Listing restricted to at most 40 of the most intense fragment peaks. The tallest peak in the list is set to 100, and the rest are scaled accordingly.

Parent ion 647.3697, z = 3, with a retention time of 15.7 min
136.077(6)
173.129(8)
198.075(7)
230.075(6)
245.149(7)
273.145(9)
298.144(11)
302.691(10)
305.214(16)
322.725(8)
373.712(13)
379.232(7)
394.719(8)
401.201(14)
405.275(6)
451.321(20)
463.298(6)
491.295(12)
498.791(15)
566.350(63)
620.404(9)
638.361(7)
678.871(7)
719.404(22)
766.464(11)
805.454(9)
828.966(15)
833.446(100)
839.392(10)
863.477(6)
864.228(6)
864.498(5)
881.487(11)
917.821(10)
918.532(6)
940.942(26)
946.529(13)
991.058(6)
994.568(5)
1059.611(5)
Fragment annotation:
  230.08 DN internal
  305.21 whole tag
  451.32 y1
  463.30 a1
  491.30 b1
  566.35 y2
  719.40 b3
  766.46 y4
  805.45 a4
  833.45 b4
  863.48 y5-H2O
  881.49 y5
  918.53 a5
  946.53 b5
  994.57 y6
  1059.61 b6
Top hit: [TMTpro]-WLDNILDSLDK[TMTpro]
Estimated confidence: 0.99
Modifications: a TMTpro tag on the N-terminus and a TMTpro tag on K11
Chemical formula: C76[13C]14H144N16[15N]4O26
Calculated mass: 1939.0912 Da
Error: -2.0 ppm
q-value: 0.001
Protein match: Protein furry homolog-like (FRYL, O94915)
Neutral mass: 1939.087 Da
Residues whose order the peaks leave open: L2-D3, S8-L9

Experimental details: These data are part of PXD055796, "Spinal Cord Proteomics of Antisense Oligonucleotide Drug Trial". Biological source: Homo sapiens. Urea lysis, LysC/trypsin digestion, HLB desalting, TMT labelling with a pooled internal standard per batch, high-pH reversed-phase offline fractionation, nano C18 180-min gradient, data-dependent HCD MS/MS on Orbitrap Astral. Sample details: run type: fraction series; material: spinal cord tissue; extract: high-pH reversed-phase peptide fraction; fraction: 06. The digesting enzyme was trypsin. MS instrument: Orbitrap Astral | fragmentation: HCD.